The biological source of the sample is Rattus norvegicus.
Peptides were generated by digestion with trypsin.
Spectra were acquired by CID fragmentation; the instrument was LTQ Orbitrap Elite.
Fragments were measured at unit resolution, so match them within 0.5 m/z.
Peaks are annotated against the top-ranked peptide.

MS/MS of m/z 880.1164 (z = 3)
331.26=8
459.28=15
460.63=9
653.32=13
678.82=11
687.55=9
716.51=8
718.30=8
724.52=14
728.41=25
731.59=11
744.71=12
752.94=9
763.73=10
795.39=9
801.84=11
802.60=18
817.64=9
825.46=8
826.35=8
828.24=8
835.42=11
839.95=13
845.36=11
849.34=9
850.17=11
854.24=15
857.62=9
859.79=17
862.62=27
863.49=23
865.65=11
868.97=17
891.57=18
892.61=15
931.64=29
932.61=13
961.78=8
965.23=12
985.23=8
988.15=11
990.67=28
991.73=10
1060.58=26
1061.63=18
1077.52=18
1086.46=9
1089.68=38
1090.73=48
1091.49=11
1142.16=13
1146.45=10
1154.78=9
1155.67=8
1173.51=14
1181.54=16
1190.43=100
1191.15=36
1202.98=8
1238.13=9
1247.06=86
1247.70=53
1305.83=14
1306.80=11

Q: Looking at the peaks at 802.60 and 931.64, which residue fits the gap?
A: Observed difference: 129.04. Matching residue: glutamate (E). Residue mass: 129.04.

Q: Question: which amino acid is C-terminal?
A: Lysine (K).

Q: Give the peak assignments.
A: y3 +ALK = 331.26 | y4 +Q = 459.28 | y6 +DL = 687.55 | y7 +D = 802.60 | y8 +E = 931.64 | y9 +E = 1060.58 | y10 +L = 1173.51 | y12²⁺ +TC[Carbamidomethyl] = 718.30 | y18²⁺ = 1086.46 | y21²⁺ +PLI = 1247.70 | b6 = 728.41 | b7 +Y = 891.57 | b8 +V = 990.67 | b9 +V = 1089.68 | b11 +DT = 1305.83 | b11²⁺ = 653.32 | b18²⁺ = 1090.73 | b19²⁺ +Q = 1154.78 | b20²⁺ +A = 1190.43 | b21²⁺ +L = 1247.06 | y8 iso1 = 932.61 | b8 iso1 = 991.73 | y9 iso1 = 1061.63 | b11 iso1 = 1306.80

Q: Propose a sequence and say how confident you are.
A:
1. [Carbamidomethyl]-SPLIFLYVVDTC[Carbamidomethyl]LEEDDLQALK: probable

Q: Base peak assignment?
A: The annotation at m/z 1190.43 is b20²⁺, which stands for the first 20 residues (SPLIFLYVVDTCLEEDDLQA), charge 2+.